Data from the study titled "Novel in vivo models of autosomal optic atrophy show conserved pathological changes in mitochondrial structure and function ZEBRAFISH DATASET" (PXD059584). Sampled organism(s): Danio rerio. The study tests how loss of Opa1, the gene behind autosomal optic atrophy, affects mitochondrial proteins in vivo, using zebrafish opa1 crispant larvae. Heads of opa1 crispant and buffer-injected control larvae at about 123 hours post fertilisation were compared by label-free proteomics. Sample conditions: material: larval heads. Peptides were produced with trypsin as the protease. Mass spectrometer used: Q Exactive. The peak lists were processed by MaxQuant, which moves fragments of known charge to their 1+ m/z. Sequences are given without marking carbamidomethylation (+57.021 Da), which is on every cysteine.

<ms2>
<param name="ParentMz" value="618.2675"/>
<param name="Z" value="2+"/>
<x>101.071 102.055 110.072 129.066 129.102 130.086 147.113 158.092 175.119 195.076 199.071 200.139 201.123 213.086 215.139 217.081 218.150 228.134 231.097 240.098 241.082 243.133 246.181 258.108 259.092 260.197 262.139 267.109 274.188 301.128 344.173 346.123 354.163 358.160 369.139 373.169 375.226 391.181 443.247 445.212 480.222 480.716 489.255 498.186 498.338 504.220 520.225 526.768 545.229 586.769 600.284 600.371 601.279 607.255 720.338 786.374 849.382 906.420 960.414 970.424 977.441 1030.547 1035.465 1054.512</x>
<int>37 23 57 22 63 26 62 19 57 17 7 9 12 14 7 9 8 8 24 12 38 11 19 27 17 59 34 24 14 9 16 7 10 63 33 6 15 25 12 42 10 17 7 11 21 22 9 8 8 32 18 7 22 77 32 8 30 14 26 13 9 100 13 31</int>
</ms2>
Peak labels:
- 147.11: y1
- 262.14: y2
- 391.18: y3
- 520.23: y4
- 607.26: y5
- 720.34: y6
- 849.38: y7
- 977.44: y8
- 259.09: b2
- 129.10: y1-H2O
- 130.09: y1-NH3
- 373.17: y3-H2O
- 960.41: y8-NH3
- 480.22: y8-H2O++
- 480.72: y8-NH3++
- 545.23: y9-NH3++
- 241.08: b2-H2O
- 369.14: b3-H2O
- 498.19: b4-H2O
- 102.06: a1
- 231.10: a2
- 346.12: internal-SEE
- 101.07: Imm-Q
Candidate sequences: {"EEQELSEEDK": 0.99}
Molecular formula: C49H78N12O25 | Calculated monoisotopic mass: 1234.5201 Da | Mass error: +0.3 ppm | Matched intensity: 41% | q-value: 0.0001 | Protein match: 26S proteasome non-ATPase regulatory subunit 2 (psmd2, Q6PHK7) | Location: 31-40 | Precursor neutral mass: 1234.520 Da